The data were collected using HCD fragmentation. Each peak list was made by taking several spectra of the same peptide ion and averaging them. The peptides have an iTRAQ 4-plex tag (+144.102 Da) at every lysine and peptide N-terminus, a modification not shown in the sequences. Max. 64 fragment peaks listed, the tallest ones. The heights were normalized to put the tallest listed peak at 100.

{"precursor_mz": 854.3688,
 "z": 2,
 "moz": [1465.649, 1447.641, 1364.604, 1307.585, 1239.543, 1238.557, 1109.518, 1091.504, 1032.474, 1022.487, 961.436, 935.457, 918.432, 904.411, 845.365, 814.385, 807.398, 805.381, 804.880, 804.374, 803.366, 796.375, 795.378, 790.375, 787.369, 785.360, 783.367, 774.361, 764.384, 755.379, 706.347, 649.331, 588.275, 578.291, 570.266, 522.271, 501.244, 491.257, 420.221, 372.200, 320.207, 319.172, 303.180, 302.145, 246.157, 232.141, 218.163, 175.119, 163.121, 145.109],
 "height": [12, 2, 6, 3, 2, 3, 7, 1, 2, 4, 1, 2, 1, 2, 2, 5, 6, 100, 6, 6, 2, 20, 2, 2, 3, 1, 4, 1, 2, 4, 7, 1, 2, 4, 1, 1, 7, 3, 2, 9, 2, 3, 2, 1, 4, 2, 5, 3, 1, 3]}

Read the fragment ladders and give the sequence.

For precursor m/z 854.3688 and charge 2+: neutral mass 1706.723 Da.

y series, read from the C-terminus, starting from water plus a proton (19.018):
y1 175.119: +156.101 = R
y2 232.141: +57.022 = G
y3 319.172: +87.031 = S
y4 420.221: +101.049 = T
y5 491.257: +71.036 = A
y6 578.291: +87.034 = S
y7 649.331: +71.040 = A
y8 706.347: +57.016 = G
y9 807.398: +101.051 = T
y10 935.457: +128.059 = Q
y11 1022.487: +87.030 = S
y12 1109.518: +87.031 = S
y13 1238.557: +129.039 = E
Last y ion to whole peptide (MH+): 469.17 = a stretch that the mass alone does not identify

b ladder (N-terminus first), start = proton (1.007):
b1 246.157: +245.150 = T with the terminal +144.10
b2 303.180: +57.023 = G

The complement of y 1238.557 lies 167.00 from b 303.180: S(+79.97)

Match = TGS(ph)ESSQTGASATSGR, mass (calc.) = 1706.723 Da.

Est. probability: 99%
Peak labels: y1 = 175.119, y2 = 232.141, y3 = 319.172, y4 = 420.221, y5 = 491.257, y6 = 578.291, y7 = 649.331, y8 = 706.347, y9 = 807.398, y10 = 935.457, y11 = 1022.487, y12 = 1109.518, y13 = 1238.557, b1 = 246.157, b2 = 303.180, y3-NH3 = 302.145, y9-NH3 = 790.375, y10-NH3 = 918.432, y12-H2O = 1091.504, y14-H3PO4 = 1307.585, y15-H3PO4 = 1364.604, b3-H3PO4 = 372.200, b4-H3PO4 = 501.244, b5-H3PO4 = 588.275, b7-H3PO4 = 803.366, b8-H3PO4 = 904.411, b9-H3PO4 = 961.436, b10-H3PO4 = 1032.474, a1 = 218.163, parent-H3PO4++ = 805.381, parent-H2O++ = 845.365, cleaved tag = 145.109, y13 iso1 = 1239.543